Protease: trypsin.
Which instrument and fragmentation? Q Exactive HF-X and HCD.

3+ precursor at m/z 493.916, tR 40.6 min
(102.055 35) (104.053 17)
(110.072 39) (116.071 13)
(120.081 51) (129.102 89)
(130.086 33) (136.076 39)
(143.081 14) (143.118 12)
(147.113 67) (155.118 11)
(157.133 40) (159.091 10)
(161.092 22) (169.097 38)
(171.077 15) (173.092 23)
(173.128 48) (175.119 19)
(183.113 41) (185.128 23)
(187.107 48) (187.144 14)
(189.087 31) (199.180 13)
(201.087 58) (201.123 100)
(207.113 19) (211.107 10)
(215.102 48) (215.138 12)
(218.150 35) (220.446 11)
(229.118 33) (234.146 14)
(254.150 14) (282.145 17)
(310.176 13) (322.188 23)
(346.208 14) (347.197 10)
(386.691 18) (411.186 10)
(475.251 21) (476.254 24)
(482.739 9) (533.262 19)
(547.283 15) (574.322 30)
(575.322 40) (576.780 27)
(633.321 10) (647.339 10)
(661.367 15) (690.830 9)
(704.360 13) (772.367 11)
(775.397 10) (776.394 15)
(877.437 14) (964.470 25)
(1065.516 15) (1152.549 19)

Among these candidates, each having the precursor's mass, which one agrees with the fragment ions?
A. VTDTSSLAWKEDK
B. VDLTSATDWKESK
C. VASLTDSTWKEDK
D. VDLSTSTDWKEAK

Best fit: D
Number of matched b and y ions: 6 for A, 9 for B, 3 for C and 15 for D.

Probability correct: 99%
Fragment annotation:
m/z 102.06: Imm-E
m/z 129.10: y1-18
m/z 130.09: y1-17
m/z 147.11: y1
m/z 159.09: Imm-W
m/z 187.11: a2
m/z 201.12: y2-17
m/z 215.10: b2
m/z 218.15: y2
m/z 310.18: b3-18
m/z 347.20: y3
m/z 482.74: y8^2+
m/z 533.26: y9^2+
m/z 576.78: y10^2+
m/z 633.32: y11^2+
m/z 661.37: y5
m/z 690.83: y12^2+
m/z 776.39: y6
m/z 877.44: y7
m/z 964.47: y8
m/z 1065.52: y9
m/z 1152.55: y10